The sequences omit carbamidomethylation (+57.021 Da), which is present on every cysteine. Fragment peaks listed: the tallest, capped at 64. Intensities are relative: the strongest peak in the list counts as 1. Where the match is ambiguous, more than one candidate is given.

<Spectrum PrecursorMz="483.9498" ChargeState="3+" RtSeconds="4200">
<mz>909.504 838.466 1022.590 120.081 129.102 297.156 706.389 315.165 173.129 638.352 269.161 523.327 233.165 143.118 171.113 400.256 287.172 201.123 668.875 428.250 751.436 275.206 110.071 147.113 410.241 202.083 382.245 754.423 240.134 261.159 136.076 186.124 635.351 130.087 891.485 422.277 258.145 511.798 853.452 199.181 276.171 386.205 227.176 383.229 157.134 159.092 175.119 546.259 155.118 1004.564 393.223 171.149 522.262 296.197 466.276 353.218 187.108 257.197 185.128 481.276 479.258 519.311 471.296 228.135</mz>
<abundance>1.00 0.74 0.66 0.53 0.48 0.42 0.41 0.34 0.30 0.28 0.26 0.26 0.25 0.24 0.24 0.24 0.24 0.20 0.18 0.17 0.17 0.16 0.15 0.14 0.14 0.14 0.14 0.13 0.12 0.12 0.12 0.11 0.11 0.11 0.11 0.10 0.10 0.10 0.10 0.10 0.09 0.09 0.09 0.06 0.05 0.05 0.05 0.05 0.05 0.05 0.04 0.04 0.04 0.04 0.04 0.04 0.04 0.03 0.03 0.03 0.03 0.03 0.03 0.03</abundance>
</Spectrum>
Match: IGGSILASLDTFKK
Match confidence: 99%
Mods: none; Calculated mass: 1448.8239 Da; Intensity explained: 75%; Backbone bonds with an ion: 13 of 13
What each peak is:
147.113	y1
275.206	y2
422.277	y3
523.327	y4
638.352	y5
751.436	y6
838.466	y7
909.504	y8
1022.590	y9
511.798	y9 2+
668.875	y13 2+
171.113	b2
228.135	b3
315.165	b4
428.250	b5
129.102	y1-H2O
130.087	y1-NH3
257.197	y2-H2O
297.156	b4-H2O
410.241	b5-H2O
143.118	a2
287.172	a4
400.256	a5
157.134	LA-CO internal
173.129	SI-CO internal
185.128	LA internal
199.181	IL-CO internal
201.123	SI internal
202.083	GGS internal
227.176	IL internal
240.134	GSI-H2O internal
258.145	GSI internal
276.171	FK internal
120.081	imm. F

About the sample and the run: Source species: Homo sapiens. MS2 fragmentation method: HCD.